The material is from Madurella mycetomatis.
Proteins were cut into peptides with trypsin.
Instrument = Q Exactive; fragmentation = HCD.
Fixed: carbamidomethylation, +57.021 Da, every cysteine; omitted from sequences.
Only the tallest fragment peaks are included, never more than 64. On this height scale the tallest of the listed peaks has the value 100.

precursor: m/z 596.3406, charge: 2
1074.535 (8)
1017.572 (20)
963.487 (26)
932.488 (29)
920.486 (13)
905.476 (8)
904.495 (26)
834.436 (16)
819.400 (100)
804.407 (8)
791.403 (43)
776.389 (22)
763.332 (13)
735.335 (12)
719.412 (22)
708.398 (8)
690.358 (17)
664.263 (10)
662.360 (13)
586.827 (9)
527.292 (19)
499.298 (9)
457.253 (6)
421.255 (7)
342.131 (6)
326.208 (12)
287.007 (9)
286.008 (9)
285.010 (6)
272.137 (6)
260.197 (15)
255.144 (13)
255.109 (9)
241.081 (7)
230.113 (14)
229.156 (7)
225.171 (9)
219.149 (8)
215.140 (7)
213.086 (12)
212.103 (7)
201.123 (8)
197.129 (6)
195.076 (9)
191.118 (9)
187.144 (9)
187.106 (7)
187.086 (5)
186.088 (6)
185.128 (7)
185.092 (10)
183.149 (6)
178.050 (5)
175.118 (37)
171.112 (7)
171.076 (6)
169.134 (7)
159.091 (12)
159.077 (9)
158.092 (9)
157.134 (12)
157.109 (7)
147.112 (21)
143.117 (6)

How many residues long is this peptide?
Its length is 10 residues.

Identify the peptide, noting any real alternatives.
RDLAAYELIK (prob. 99%)

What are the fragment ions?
{"147.112": "y1", "260.197": "y2", "272.137": "b2", "527.292": "b5", "690.358": "b6", "819.400": "b7", "932.488": "b8", "1017.572": "y9-H2O", "255.109": "b2-NH3", "255.144": "b5-H2O^2", "499.298": "a5", "662.360": "a6", "791.403": "a7", "904.495": "a8"}

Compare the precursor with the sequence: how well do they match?
That is an error of +0.6 ppm, since the calculated m/z is 596.3402.

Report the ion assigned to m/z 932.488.
At m/z 932.488: b8, corresponding to the first 8 residues (RDLAAYEL), charge 1+.